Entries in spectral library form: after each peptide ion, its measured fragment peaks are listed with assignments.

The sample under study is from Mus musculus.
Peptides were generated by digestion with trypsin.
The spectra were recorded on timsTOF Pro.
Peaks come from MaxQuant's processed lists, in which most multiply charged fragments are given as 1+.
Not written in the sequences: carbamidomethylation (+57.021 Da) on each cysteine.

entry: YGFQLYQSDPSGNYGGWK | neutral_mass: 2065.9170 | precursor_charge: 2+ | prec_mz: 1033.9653
|m/z|rel_int|assignment|
|:-:|:-:|:-:|
|390.214|2|y3|
|447.235|2|y4|
|496.218|4|b4|
|565.284|2||
|581.308|3|a5|
|609.300|12|b5|
|724.343|1|y6|
|744.372|1|a6|
|772.367|4|b6|
|781.362|2|y7|
|900.424|4|b7|
|965.445|11|y9|
|987.457|2|b8|
|1036.535|2||
|1037.073|1||
|1080.474|3|y10|
|1102.480|4|b9|
|1127.562|1||
|1167.502|5|y11|
|1295.565|2|y12|
|1458.625|1|y13|
|1699.765|2|y15|
|1846.839|3|y16|
|2048.902|7||
|2064.995|3||
|2066.403|2||
|2066.922|100|prec|
|2067.713|4||
|2068.476|3||
|2070.521|3||
|2070.672|2||
|2106.059|4||
Reliability: very high